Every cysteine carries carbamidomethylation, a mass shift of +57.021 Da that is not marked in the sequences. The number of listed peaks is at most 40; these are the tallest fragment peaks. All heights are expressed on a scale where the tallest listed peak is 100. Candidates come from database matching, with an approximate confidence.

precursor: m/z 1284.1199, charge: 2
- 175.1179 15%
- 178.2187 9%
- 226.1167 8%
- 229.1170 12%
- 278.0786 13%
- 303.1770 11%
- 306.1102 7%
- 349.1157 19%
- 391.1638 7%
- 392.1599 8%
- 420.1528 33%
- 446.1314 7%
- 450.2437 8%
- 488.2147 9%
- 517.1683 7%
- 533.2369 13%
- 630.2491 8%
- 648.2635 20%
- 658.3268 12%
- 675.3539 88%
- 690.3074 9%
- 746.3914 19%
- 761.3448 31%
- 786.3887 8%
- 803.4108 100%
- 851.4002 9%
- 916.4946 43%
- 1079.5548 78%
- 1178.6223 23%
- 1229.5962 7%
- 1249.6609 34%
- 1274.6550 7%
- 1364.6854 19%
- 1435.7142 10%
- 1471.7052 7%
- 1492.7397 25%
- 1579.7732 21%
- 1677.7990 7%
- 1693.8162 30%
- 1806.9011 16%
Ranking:
1) DLIGGM(+31.99)AAINSGADAVYIGAPQFGAR: 85%
Modifications: dioxidation on M6
Molecular formula: C111H175N31O37S
Theoretical neutral mass: 2566.2486 Da
Precursor mass error: -9.1 ppm
Matched intensity: 81%
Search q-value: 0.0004
Residues whose order the peaks leave open: D1-L2, I3-A7, P21-Q22, G24-A25
Ion assignments:
175.12	y1+
226.12	int. PQ
229.12	b2+
278.08	int. GGM(+31.99)
303.18	y3+
306.11	int. M(+31.99)AA
349.12	int. GGM(+31.99)A
391.16	int. IGGM(+31.99)
450.24	y4+
658.33	y6-NH3+
675.35	y6+
690.31	b7+
746.39	y7+
761.34	b8+
786.39	y8-NH3+
803.41	y8+
916.49	y9+
1079.55	y10+
1178.62	y11+
1249.66	y12+
1364.69	y13+
1435.71	y14+
1492.74	y15+
1579.77	y16+
1693.82	y17+
1806.90	y18+

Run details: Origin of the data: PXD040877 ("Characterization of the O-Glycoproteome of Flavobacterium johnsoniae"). Sampled organism(s): Flavobacterium johnsoniae UW101. Cleavage enzyme: trypsin. The instrument used was Orbitrap Fusion Lumos.